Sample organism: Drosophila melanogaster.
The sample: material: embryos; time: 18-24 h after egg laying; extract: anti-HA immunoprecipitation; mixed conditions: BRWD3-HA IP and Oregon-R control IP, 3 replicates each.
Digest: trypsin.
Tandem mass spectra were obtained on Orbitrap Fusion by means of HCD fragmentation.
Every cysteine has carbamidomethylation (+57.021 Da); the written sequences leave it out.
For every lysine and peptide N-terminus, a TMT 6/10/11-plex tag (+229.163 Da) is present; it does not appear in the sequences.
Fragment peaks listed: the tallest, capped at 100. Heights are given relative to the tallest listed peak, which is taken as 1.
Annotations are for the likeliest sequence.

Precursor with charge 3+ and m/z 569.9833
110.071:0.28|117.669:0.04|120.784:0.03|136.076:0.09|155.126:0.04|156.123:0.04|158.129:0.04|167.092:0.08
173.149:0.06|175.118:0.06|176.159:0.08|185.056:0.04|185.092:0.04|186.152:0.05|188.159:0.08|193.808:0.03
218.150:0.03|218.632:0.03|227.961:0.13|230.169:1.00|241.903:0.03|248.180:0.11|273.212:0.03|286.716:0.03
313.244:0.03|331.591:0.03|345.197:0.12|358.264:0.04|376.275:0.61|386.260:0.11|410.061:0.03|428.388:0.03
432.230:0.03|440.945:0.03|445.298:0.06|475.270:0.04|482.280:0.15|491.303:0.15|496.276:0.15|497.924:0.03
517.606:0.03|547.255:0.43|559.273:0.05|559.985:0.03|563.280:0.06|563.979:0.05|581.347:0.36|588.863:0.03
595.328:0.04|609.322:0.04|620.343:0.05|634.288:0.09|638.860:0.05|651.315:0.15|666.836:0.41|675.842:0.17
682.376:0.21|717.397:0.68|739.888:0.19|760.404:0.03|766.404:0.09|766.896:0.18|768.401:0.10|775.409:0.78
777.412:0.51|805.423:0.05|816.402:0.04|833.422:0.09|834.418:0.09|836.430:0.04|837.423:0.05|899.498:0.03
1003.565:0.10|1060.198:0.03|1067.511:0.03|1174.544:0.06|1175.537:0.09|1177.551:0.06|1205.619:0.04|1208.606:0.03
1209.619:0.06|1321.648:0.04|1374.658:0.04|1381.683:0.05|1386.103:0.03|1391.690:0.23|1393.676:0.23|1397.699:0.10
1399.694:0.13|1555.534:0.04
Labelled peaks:
ion	m/z
y1	376.275
y2	491.303
y3	620.343
y4	717.397
y6++	581.347
y7++	638.860
y8++	682.376
b1	345.197
b2	432.230
b3	547.255
b4	634.288
b5++	496.276
b7++	609.322
b8++	666.836
y1-H2O	358.264
p-H2O+++	563.979
tag ion	230.169
ID: DSDSKPEDK
Match confidence: high, 99%
Mods: only the fixed ones | Formula: C64[13C]12H125N14[15N]3O26 | Share of listed intensity explained: 42% | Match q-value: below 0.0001 | Observed mass: 1706.928 Da | Residues whose order the peaks leave open: none